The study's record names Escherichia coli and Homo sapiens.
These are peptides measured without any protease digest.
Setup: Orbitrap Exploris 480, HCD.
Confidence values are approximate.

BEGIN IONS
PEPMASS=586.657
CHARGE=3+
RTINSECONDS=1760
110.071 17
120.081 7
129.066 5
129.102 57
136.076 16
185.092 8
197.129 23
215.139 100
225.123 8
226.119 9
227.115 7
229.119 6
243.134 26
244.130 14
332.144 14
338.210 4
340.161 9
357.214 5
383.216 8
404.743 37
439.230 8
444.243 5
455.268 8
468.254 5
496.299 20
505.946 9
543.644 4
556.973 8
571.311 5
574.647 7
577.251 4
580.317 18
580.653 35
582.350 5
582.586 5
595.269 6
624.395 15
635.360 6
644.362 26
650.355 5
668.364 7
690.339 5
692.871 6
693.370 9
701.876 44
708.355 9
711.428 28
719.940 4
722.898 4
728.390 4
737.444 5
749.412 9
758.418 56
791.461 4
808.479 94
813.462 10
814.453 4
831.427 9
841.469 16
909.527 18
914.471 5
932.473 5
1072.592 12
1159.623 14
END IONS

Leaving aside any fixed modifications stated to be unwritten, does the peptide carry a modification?
Nope.

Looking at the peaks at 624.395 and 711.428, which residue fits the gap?
Gap 87.033: serine (S), residue mass 87.032.

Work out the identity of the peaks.
- imm H, 110.071
- imm Y, 136.076
- internal PS, 185.092
- a2, 215.139
- b2-H2O, 225.123
- y2, 227.115
- internal ID, 229.119
- b2, 243.134
- internal DK, 244.130
- b3-H2O, 338.210
- internal IDK, 357.214
- y3, 383.216
- y7^2, 404.743
- internal IDKS, 444.243
- y8^2, 455.268
- y12^3, 468.254
- y4, 496.299
- y13^3, 505.946
- y14^3, 543.644
- y10-H2O^2, 571.311
- y10^2, 580.317
- precursor-H2O^3, 580.653
- y5, 624.395
- y11-H2O^2, 635.360
- y11^2, 644.362
- b6-H2O, 668.364
- y12-H2O^2, 692.871
- y12-NH3^2, 693.370
- y12^2, 701.876
- y6, 711.428
- y13-H2O^2, 749.412
- y13^2, 758.418
- y7-NH3, 791.461
- y7, 808.479
- b7-H2O, 831.427
- y8, 909.527
- b8-H2O, 932.473
- y9, 1072.592
- y10, 1159.623

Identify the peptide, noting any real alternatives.
EIIDKSYTPSKIRHA
Reliability: 99%